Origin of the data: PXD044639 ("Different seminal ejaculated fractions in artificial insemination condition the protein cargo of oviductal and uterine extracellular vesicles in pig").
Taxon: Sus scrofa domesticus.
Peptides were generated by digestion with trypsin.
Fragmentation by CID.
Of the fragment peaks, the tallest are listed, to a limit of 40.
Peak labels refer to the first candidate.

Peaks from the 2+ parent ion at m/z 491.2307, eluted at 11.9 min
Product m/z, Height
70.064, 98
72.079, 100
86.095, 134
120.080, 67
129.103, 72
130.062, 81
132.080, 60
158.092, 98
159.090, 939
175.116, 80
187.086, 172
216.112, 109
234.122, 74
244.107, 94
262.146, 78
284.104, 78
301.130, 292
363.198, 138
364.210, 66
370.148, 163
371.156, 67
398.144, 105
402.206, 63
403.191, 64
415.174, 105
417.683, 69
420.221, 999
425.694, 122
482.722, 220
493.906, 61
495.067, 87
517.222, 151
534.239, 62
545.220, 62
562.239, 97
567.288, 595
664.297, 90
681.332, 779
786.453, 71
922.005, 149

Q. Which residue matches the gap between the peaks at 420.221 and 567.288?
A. The two peaks differ by 147.067; this matches phenylalanine (F), residue mass 147.068.

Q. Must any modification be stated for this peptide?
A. Negative.

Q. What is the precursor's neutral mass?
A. The calculation (m/z − 1.00728) × 2 returns 980.447 Da.

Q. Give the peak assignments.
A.
175.12: y(1) +R
262.15: y(2) +S
363.20: y(3) +T
420.22: y(4) +G
567.29: y(5) +F
681.33: y(6) +N
301.13: b(3) +GGW
415.17: b(4) +N
562.24: b(5) +F
158.09: y(1)-NH3
402.21: y(4)-H2O
403.19: y(4)-NH3
664.30: y(6)-NH3
425.69: y(7)-NH3++
398.14: b(4)-NH3
545.22: b(5)-NH3
482.72: precursor-NH3++
216.11: internal-GW-CO
244.11: internal-GW
120.08: immonium F
159.09: immonium W

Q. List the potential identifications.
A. GGWNFGTSR
Reliability: 99%

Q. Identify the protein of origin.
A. Oviduct-specific glycoprotein (OVGP1, Q28990), residues 98 to 106 (other genes whose proteins hold it: 3).